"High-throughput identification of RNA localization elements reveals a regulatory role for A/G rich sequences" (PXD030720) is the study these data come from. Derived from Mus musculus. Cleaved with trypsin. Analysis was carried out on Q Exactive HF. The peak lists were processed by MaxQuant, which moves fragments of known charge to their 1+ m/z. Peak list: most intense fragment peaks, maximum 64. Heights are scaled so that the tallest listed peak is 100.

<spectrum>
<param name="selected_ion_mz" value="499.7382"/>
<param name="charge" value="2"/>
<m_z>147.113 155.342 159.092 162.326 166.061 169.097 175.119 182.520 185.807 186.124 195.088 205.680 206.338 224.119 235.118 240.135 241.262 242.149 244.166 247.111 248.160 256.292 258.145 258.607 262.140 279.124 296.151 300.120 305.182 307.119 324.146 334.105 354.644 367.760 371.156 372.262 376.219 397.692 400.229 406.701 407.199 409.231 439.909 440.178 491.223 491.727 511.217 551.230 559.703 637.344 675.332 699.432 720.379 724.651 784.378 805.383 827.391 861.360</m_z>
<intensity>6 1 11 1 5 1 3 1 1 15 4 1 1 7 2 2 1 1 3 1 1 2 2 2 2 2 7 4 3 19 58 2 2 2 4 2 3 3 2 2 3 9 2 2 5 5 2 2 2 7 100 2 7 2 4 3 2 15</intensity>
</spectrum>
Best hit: WHPSDASAK (prob. 95%)
Chemical formula: C44H63N13O14 | Explained intensity: 58% | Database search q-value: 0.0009 | Protein match: Tuftelin-interacting protein 11 (Tfip11, Q9ERA6) | Species: Mus musculus | Neutral mass: 997.462 Da | Order not shown by the fragments: P3-D5, S7-A8
Assignments:
675.33	y7
324.15	b2
159.09	imm. W
296.15	a2
147.11	y1
491.73	parent-17(2+) M+1
491.22	parent-17(2+)
371.16	internal-PSDA
300.12	internal-PSD
376.22	y4
397.69	y8-18(2+)
305.18	y3
406.70	y8(2+)
235.12	internal-HP